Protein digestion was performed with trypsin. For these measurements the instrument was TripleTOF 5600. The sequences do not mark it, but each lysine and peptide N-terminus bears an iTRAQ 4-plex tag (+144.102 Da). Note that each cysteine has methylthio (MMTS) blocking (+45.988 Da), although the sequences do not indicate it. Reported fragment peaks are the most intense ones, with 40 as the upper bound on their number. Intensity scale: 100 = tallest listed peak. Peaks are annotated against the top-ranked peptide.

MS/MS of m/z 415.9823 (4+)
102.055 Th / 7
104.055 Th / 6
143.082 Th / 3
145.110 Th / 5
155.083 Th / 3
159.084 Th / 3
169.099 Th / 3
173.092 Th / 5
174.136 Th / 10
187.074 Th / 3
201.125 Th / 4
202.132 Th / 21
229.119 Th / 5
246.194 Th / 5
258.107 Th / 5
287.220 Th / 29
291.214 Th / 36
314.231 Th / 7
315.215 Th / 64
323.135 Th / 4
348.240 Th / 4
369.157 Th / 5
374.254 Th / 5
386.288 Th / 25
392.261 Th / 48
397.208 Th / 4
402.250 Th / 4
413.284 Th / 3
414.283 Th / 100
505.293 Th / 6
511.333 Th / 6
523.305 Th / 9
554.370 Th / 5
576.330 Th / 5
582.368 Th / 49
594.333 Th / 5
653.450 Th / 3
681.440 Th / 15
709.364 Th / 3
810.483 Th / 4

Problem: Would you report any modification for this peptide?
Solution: None.

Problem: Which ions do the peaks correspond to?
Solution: 102.055 (E immonium), 104.055 (M immonium), 143.082 (int(AA)), 145.110 (cleaved tag), 174.136 (a1), 201.125 (int(VE-CO)), 202.132 (b1), 229.119 (int(VE)), 258.107 (int(AAD)), 287.220 (a2), 291.214 (y1), 315.215 (b2), 374.254 (y2-H2O), 386.288 (a3), 392.261 (y2), 397.208 (int(PAVE)), 414.283 (b3), 505.293 (y3-H2O), 511.333 (b4), 523.305 (y3), 576.330 (y4-H2O), 582.368 (b5), 594.333 (y4), 653.450 (a6), 681.440 (b6), 709.364 (y5), 810.483 (b7)

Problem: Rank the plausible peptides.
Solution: GLVPAVEAADAMTK (0.99)

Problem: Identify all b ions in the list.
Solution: b1, b2, b3, b4, b5, b6 and b7.

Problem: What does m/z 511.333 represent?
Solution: At m/z 511.333: b4, corresponding to the first 4 residues (GLVP), charge 1+.

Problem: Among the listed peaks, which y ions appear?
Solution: y1, y2, y3, y4 and y5.

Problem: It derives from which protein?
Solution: BMC domain-containing protein (csoS1C, Q9X5Z6), residues 16 to 29.